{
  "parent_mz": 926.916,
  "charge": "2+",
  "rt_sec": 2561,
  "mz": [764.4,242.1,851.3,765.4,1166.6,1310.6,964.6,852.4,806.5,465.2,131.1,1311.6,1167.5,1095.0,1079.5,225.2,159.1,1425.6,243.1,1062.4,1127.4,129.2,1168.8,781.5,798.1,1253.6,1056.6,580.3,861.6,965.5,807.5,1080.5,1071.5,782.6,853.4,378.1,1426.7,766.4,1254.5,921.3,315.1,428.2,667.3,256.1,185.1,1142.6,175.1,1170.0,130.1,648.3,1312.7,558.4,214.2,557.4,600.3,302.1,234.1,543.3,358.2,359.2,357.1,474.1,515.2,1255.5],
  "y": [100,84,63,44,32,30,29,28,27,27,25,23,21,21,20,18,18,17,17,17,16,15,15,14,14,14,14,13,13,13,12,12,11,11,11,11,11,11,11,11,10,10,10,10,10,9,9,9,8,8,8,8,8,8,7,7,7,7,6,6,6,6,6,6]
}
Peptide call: LQWDGSSDLSPSDSGSSK (very high)
PTMs: none; Elemental formula: C76H117N21O33; Monoisotopic mass: 1851.8123 Da; Explained intensity: 68%; Protein: Ataxin-7-like protein 3 (Atxn7l3, A2AWT3); Order not shown by the fragments: L1-Q2, G15-S16, S17-K18
Annotation:
  764.4 y8
  242.1 b2
  851.3 y9
  765.4 y8 M+1
  1166.6 y12
  1310.6 y14
  964.6 y10
  852.4 y9 M+1
  806.5 y16++
  465.2 y5
  1311.6 y14 M+1
  1167.5 y12 M+1
  1079.5 y11
  225.2 b2-NH3
  159.1 imm(W)
  1425.6 y15
  129.2 y1-H2O
  1253.6 y13
  580.3 y6
  965.5 y10 M+1
  1080.5 y11 M+1
  1071.5 b10-H2O
  378.1 y4
  1426.7 y15 M+1
  1254.5 y13 M+1
  428.2 b3
  667.3 y7
  214.2 a2
  600.3 b5
  234.1 y2
  543.3 b4
  515.2 a4

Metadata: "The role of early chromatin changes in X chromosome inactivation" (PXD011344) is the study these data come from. In terms of species, the sample is from Mus musculus. Sample conditions: strain: TX1072 female embryonic stem cell line or derived clone; material: embryonic stem cell nuclear extract; extract: anti-FLAG immunoprecipitation, on-bead digest. Peptides were produced with trypsin as the protease. The instrument in this experiment was Orbitrap Fusion; ions were fragmented by HCD. Fragment m/z values are accurate only to about 0.5.